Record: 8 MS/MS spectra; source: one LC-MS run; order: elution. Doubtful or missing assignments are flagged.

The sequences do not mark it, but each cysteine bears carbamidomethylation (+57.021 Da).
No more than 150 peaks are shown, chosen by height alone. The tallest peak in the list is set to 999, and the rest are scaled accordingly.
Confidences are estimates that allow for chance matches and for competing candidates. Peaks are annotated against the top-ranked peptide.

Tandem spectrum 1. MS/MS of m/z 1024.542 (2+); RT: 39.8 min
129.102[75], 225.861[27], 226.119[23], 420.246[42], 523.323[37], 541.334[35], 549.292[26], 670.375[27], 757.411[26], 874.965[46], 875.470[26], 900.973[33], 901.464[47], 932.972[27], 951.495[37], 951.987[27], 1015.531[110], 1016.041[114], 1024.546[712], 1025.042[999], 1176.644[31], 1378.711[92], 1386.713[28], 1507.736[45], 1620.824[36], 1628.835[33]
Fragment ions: no ion series assigned
Candidate: unidentified

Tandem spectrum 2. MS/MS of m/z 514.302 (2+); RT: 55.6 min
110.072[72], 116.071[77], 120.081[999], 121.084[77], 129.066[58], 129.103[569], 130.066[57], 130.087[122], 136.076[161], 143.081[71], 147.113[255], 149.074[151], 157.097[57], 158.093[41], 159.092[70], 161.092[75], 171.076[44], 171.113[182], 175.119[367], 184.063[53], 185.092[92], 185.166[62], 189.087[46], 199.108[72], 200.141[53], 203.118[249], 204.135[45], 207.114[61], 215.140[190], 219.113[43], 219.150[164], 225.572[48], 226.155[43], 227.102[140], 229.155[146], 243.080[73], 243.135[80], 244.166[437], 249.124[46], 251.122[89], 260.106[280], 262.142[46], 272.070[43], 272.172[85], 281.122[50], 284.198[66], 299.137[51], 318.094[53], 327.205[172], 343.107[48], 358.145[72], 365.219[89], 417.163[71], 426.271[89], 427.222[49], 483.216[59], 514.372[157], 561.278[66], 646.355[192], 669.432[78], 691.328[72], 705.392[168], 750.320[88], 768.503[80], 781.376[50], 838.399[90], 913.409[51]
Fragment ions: 147.113 = y1 +K, 244.166 = y2 +P, 669.432 = y7, 768.503 = y8 +V, 260.106 = b2 +MQ, 129.103 = y1-H2O, 130.087 = y1-NH3, 226.155 = y2-H2O, 243.080 = b2-NH3
Candidate: MQVAVVGVPK
Match confidence: 75%

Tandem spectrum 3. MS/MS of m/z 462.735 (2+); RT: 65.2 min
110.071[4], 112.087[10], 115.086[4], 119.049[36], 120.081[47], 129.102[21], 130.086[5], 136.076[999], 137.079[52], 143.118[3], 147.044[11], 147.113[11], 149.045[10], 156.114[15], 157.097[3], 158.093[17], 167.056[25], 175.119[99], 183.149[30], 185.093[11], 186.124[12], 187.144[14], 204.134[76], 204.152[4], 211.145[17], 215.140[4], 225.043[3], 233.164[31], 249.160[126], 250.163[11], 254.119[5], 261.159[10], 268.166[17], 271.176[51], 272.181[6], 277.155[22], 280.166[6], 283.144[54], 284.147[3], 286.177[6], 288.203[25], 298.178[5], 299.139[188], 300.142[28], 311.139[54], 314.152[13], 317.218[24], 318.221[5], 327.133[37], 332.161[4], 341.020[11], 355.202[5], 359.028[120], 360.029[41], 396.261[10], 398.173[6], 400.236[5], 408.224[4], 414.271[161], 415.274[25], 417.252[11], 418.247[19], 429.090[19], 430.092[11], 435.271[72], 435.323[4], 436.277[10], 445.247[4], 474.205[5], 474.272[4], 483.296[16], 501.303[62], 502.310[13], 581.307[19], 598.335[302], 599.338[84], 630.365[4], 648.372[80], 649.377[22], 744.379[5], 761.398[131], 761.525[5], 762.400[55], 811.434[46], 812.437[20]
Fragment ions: 175.119 = y1 +R, 288.203 = y2 +L, 435.271 = y3 +F, 648.372 = y5 +VN, 158.093 = y1-NH3, 271.176 = y2-NH3, 418.247 = y3-NH3, 112.087 = imm(R-NH3), 120.081 = imm(F), 272.181 = y2-NH3 isotope, 436.277 = y3 isotope, 649.377 = y5 isotope
Candidate: EM[Oxidation]VNFLR
Match confidence: 80%

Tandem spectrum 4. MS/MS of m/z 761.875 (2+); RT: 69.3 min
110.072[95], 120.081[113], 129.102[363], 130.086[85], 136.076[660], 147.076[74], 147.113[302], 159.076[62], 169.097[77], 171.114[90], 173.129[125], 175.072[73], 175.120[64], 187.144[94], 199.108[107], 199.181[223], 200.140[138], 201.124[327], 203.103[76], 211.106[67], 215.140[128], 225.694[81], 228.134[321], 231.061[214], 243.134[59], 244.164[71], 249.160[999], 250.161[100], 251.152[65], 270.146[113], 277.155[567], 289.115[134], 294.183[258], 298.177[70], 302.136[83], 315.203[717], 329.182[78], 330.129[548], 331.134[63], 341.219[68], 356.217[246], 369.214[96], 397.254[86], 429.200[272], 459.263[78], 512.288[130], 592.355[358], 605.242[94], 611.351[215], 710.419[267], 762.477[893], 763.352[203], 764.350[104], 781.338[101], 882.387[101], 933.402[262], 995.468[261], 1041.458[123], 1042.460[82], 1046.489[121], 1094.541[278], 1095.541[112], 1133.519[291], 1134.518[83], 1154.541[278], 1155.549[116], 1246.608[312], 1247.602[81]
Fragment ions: 147.113 = y1 +K, 315.203 = y3 +PA, 933.402 = y8, 1046.489 = y9 +I, 1133.519 = y10 +S, 1246.608 = y11 +I, 277.155 = b2 +YI, 129.102 = y1-H2O, 130.086 = y1-NH3, 200.140 = y2-H2O, 201.124 = y2-NH3, 298.177 = y3-NH3, 459.263 = b4-H2O, 249.160 = a2, 169.097 = internal PA, 231.061 = internal DD, 136.076 = imm(Y), 250.161 = a2 isotope, 1134.518 = y10 isotope, 1247.602 = y11 isotope
Candidate: YIISIDDDCIPAK
Match confidence: 98%
Mods: only the fixed ones
Formula: C67H107N15O23S
Share of listed intensity explained: 43%
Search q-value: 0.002
Order taken from the database: Y1-I2, D6-I10, P11-A12

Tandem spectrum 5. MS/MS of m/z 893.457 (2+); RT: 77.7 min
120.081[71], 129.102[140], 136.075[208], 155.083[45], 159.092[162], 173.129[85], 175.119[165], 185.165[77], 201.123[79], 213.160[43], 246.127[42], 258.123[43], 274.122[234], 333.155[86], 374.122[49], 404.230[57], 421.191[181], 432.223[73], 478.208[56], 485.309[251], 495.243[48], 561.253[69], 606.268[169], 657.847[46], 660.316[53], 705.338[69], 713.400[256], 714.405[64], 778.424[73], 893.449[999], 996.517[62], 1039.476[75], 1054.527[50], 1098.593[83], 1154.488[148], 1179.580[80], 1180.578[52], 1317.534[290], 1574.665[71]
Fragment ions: no ion series assigned
Candidate: no confident match

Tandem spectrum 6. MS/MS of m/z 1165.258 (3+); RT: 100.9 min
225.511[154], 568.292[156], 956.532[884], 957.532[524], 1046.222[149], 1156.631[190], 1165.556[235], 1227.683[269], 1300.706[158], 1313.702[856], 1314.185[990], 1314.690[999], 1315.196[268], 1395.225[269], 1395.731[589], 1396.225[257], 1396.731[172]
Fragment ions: 956.532 = y8, 1156.631 = y10 +SL, 1227.683 = y11 +A, 1313.702 = y25 2+, 1395.225 = y26 2+ +Y, 957.532 = y8 isotope, 1395.731 = y26 2+ isotope, 1396.225 = y26 2+ 2nd isotope, 1396.731 = y26 2+ 3rd isotope
Candidate: LGMGTNMYPSASLLGQDKDSSIASLPVEELIEK
Match confidence: 60%

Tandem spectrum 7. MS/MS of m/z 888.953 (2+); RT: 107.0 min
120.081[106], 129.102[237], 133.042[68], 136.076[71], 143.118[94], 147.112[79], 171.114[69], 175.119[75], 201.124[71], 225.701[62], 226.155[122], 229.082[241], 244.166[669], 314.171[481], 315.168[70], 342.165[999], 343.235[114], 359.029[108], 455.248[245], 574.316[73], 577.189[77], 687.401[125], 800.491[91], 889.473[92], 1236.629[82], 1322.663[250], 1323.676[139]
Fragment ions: no ion series assigned
Candidate: no peptide assigned

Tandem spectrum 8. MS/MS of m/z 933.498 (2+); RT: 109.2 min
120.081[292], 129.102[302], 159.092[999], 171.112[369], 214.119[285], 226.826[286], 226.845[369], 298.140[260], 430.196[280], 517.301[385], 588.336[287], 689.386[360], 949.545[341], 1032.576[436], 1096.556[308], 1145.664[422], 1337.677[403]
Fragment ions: 588.336 = y5, 689.386 = y6 +T, 949.545 = y8 +FL, 1096.556 = y9 +M[Oxidation], 171.112 = b2 +LG, 129.102 = y1-H2O, 1032.576 = y9-CH4SO, 1145.664 = y10-CH4SO, 214.119 = internal NV, 120.081 = imm(F), 159.092 = imm(W)
Candidate: LGSWNVIM[Oxidation]FLTLEQAK
Match confidence: 90%
Mods: oxidation on M8
Formula: C86H136N20O24S
Share of listed intensity explained: 69%
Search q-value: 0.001
Order taken from the database: L1-G2, S3-I7, F9-L10, L12-K16

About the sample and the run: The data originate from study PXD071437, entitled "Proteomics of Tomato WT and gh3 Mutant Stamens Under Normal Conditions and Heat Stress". The specimen is from Solanum lycopersicum. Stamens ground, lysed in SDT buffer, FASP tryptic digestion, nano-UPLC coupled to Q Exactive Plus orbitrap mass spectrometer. Conditions of this sample: strain: Micro-Tom; material: stamens from 10 mm floral buds. Proteins were digested with trypsin.